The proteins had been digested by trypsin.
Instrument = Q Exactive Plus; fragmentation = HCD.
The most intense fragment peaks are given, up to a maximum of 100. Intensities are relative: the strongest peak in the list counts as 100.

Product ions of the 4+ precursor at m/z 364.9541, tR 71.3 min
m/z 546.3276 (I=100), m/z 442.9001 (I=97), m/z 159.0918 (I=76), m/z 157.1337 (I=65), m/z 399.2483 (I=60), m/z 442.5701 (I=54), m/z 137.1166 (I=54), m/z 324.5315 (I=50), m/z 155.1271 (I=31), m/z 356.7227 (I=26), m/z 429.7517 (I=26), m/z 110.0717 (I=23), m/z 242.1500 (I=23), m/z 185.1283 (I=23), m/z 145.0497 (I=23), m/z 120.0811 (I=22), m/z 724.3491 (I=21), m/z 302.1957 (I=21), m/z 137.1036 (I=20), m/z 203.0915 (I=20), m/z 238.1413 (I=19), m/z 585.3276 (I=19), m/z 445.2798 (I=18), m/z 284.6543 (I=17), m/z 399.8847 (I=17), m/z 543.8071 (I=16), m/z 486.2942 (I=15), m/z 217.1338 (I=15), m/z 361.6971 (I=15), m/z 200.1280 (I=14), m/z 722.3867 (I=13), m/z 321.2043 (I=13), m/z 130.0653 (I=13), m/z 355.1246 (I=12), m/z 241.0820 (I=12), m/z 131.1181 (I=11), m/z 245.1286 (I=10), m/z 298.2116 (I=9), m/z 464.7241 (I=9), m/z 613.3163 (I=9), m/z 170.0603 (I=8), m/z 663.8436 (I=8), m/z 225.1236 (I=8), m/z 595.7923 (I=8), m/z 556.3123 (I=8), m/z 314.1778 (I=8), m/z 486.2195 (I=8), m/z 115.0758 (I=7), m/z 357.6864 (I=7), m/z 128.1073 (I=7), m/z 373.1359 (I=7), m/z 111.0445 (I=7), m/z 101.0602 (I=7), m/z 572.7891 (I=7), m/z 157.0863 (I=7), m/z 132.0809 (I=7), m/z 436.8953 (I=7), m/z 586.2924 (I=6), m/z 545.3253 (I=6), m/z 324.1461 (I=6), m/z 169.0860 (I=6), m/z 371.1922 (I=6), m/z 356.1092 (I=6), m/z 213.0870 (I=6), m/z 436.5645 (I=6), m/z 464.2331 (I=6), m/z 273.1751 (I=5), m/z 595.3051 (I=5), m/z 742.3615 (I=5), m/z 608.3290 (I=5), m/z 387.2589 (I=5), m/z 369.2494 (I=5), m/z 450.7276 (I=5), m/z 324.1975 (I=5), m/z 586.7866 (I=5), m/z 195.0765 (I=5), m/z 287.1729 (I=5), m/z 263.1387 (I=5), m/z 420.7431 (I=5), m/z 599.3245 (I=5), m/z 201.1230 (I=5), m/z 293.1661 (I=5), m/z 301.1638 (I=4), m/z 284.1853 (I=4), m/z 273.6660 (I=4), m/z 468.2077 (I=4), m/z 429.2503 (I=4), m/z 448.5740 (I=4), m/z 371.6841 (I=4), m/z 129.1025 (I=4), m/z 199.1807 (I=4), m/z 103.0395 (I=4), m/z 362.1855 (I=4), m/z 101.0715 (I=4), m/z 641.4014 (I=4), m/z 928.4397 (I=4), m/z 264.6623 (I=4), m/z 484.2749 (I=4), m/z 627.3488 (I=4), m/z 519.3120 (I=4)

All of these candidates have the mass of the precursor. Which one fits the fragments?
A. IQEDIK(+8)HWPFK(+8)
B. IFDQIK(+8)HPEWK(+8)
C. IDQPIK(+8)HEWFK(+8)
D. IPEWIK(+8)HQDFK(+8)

A = IQEDIK(+8)HWPFK(+8). Count the b and y ions that match: 17 for A, 3 for B, 4 for C and 3 for D.

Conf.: secure
Peaks accounted for:
101.0715  Imm-Q
110.0717  Imm-H
120.0811  Imm-F
137.1166  y(1)-18
155.1271  y(1)
159.0918  Imm-W
200.1280  y(3)(2+)
225.1236  b(2)-17
242.1500  b(2)
284.1853  y(2)-18
284.6543  y(4)-17(2+)
293.1661  y(4)(2+)
302.1957  y(2)
324.5315  y(7)(3+)
355.1246  internal QED-18
361.6971  y(5)(2+)
371.1922  b(3)
373.1359  internal QED
387.2589  internal IK(+8)H
399.2483  y(3)
429.7517  y(6)(2+)
448.5740  y(10)(3+)
468.2077  b(4)-18
486.2195  b(4)
486.2942  y(7)(2+)
543.8071  y(8)(2+)
585.3276  y(4)
599.3245  y(9)-18(2+)
608.3290  y(9)(2+)
663.8436  y(10)-17(2+)
722.3867  y(5)